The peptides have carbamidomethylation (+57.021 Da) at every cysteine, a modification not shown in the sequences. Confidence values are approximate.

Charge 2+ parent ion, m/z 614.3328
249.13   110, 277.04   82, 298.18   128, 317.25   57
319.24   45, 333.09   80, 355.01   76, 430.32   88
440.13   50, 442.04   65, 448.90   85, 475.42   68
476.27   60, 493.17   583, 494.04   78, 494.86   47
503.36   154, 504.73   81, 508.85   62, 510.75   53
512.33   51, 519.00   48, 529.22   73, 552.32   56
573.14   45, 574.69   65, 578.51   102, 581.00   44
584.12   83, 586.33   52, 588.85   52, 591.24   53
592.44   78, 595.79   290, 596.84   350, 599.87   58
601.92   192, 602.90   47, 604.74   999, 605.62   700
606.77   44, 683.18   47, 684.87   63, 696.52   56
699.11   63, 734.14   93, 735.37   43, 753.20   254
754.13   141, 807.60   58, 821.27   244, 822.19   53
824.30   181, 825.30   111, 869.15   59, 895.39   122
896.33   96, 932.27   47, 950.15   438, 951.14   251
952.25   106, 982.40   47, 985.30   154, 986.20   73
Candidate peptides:
1) GFQAAHSGLIAR - confident, 98%
Modifications: none
Molecular formula: C54H86N18O15
Calculated monoisotopic mass: 1226.6520 Da
Intensity explained: 16%
Backbone bonds with an ion: 5 of 11
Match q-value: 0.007
Protein: Glycosyltransferase (KP509_18G022700, A0A8T2SN74)
Protein positions: 413-424
Taxon: Ceratopteris richardii
Marked peaks: {"333.09": "b3", "503.36": "y10-H2O 2+", "529.22": "y5", "584.12": "a6", "699.11": "b7", "753.20": "y7", "754.13": "y7 iso1", "824.30": "y8", "825.30": "y8 iso1", "895.39": "y9", "982.40": "b10"}

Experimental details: Sample source (organism): Ceratopteris richardii. The sample: run type: fraction series; material: frond extract; extract: native extract, size exclusion chromatography. The proteins were cleaved with trypsin. MS instrument: Orbitrap Fusion. MS2 resolution: low (0.5 m/z tolerance).